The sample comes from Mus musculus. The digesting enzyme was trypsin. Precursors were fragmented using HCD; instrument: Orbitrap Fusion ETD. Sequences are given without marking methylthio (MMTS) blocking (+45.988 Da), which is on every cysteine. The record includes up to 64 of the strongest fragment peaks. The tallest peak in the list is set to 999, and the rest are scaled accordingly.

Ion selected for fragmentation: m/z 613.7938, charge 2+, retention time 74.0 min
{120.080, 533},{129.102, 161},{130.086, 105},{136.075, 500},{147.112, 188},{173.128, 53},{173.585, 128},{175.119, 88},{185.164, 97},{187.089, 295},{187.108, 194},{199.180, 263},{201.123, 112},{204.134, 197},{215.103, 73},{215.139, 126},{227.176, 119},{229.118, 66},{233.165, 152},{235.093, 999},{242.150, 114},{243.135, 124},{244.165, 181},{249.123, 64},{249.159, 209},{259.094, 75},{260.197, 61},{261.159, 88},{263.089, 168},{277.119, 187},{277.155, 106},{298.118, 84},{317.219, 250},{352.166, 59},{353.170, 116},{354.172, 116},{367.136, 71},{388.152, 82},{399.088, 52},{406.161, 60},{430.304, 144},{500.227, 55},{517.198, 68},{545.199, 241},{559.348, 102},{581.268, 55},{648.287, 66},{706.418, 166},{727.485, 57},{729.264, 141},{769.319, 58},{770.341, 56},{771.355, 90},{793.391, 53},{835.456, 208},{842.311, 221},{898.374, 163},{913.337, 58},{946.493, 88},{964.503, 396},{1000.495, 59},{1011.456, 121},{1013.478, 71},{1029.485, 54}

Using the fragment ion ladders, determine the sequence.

Neutral mass 1225.573 Da (precursor m/z 613.7938, 2+).

Here is the y series, read from the C-terminus and starting from water plus a proton (19.018):
y1 147.112: +128.094 = K
y2 204.134: +57.022 = G
y3 317.219: +113.085 = L/I
y4 430.304: +113.085 = L/I
y5 559.348: +129.044 = E
y6 706.418: +147.070 = F
y7 835.456: +129.038 = E
y8 964.503: +129.047 = E
Step from the final y ion to the whole peptide (MH+): 262.08 = a gap that may be C(+45.99) + L/I, or D + F, or D + M(+15.99), or M + M (this step gives no order)

Putting the steps together: [gap 262.08]EEFELLGK. This is not a full sequence. Mass does not tell L from I, so L stands for either.

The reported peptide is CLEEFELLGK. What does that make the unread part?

262.08: C[Methylthio]L, 262.081 by calculation
Its calculated mass is 1225.572 Da, and the precursor gives 1225.573.

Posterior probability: 0.99
Explained peaks: 120.08 imm(F); 129.10 y1-H2O; 130.09 y1-NH3; 147.11 y1; 187.11 y2-NH3; 204.13 y2; 235.09 a2; 263.09 b2; 317.22 y3; 388.15 int. EEF-H2O; 406.16 int. EEF; 430.30 y4; 559.35 y5; 706.42 y6; 835.46 y7; 946.49 y8-H2O; 964.50 y8